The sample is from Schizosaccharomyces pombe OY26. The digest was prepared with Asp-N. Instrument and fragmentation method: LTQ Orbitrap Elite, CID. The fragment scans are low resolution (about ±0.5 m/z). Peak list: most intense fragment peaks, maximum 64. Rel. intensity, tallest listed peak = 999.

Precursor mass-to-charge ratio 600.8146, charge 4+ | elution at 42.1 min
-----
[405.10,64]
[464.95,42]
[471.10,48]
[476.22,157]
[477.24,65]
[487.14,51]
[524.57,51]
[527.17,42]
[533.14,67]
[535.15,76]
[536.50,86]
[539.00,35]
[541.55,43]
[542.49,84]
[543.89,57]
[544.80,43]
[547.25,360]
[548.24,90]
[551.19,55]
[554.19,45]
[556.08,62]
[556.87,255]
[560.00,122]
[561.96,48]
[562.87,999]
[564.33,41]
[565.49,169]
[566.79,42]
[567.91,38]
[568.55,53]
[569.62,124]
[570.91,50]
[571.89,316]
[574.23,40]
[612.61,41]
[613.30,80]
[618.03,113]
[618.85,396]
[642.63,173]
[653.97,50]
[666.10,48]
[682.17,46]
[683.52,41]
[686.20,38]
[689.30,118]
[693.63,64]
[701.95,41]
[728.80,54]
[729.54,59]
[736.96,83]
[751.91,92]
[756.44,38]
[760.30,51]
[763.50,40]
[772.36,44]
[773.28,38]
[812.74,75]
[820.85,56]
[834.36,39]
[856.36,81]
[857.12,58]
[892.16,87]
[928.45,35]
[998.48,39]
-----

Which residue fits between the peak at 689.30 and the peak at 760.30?
Subtraction gives 71.00, which matches the residue mass of alanine (A) (71.04).

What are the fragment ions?
* 405.10 = y3
* 476.22 = y4
* 547.25 = y5
* 689.30 = y7
* 760.30 = y8
* 928.45 = y10
* 736.96 = b15^2
* 856.36 = b18^2
* 892.16 = b19^2
* 618.85 = b20^3
* 751.91 = b24^3
* 477.24 = y4+i
* 548.24 = y5+i

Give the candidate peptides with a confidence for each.
DTKLANGEKTGKASAPAAAAAAKEE, probability 99%

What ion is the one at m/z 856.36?
The ion at m/z 856.36 is b18^2, corresponding to the first 18 residues (DTKLANGEKTGKASAPAA), charge 2+.